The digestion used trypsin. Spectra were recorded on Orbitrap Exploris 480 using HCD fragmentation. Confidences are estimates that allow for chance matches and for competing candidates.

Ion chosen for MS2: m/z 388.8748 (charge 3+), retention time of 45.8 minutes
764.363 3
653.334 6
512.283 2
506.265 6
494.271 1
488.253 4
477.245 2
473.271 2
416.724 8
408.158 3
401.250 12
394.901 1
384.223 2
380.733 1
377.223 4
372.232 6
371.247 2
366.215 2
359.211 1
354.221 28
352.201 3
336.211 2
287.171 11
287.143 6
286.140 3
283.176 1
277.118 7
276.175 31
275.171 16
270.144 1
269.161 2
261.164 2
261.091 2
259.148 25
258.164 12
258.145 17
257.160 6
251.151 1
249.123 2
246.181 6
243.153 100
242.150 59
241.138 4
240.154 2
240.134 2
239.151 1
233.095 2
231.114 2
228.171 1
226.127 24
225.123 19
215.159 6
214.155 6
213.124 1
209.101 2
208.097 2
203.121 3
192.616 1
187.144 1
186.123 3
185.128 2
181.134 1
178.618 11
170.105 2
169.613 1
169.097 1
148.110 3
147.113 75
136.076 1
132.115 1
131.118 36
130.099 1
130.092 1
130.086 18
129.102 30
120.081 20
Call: KGTPQFEMVK
Confidence: near certain, 99%
Could also be: -
Mods: none
Formula: C52H85N13O15S
Error: +1.4 ppm
Precursor neutral mass: 1163.603 Da
Order taken from the database: K1-G2
Annotated peaks: {"147.11": "y1", "246.18": "y2", "377.22": "y3", "506.27": "y4", "653.33": "y5", "186.12": "b2", "287.17": "b3", "384.22": "b4", "192.62": "b4 2+", "512.28": "b5", "129.10": "y1-H2O", "130.09": "y1-NH3", "228.17": "y2-H2O", "359.21": "y3-H2O", "488.25": "y4-H2O", "764.36": "y6-NH3", "169.10": "b2-NH3", "269.16": "b3-H2O", "270.14": "b3-NH3", "366.22": "b4-H2O", "494.27": "b5-H2O", "408.16": "internal FEM", "120.08": "immonium F"}